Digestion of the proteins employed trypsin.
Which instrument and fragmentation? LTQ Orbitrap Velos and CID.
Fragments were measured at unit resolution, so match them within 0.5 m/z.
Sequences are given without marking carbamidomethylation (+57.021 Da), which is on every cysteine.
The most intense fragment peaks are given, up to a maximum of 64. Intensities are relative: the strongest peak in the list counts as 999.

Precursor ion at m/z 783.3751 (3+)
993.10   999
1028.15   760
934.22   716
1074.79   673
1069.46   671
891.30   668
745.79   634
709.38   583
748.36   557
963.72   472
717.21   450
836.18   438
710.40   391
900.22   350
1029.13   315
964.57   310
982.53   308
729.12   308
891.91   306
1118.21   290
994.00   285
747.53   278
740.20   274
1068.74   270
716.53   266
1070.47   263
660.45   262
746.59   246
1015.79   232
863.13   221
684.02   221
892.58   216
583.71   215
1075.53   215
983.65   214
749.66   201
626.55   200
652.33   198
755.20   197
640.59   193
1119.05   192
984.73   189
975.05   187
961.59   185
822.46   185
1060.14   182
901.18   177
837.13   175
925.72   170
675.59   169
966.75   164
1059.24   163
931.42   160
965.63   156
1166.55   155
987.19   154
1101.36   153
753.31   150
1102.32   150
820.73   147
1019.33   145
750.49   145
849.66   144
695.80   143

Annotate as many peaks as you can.
993.10: y17++, 1028.15: b18++, 1074.79: y18++, 1069.46: y10, 745.79: y19+++, 709.38: y7, 963.72: b17++, 836.18: y15++, 900.22: y16++, 982.53: y9, 729.12: y13++, 1118.21: y19++, 1070.47: y10 iso1, 660.45: y12++ or b5-H2O, 684.02: b11++, 892.58: b7, 983.65: y9 iso1, 652.33: y6, 640.59: b10++, 822.46: y8, 1166.55: b9, 820.73: b13++

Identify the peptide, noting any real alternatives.
LSYWQLTHHLSCLGGGDEFK, probability 99%

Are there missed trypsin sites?
Count: 0.

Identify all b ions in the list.
b7, b9, b10, b11, b13, b17 and b18.

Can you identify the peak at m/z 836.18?
m/z 836.18 is due to y15++, that is, the last 15 residues (LTHHLSCLGGGDEFK), charge 2+.

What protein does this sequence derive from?
Calcium-transporting ATPase sarcoplasmic/endoplasmic reticulum type (SERCA, P22700), residues 865 to 884.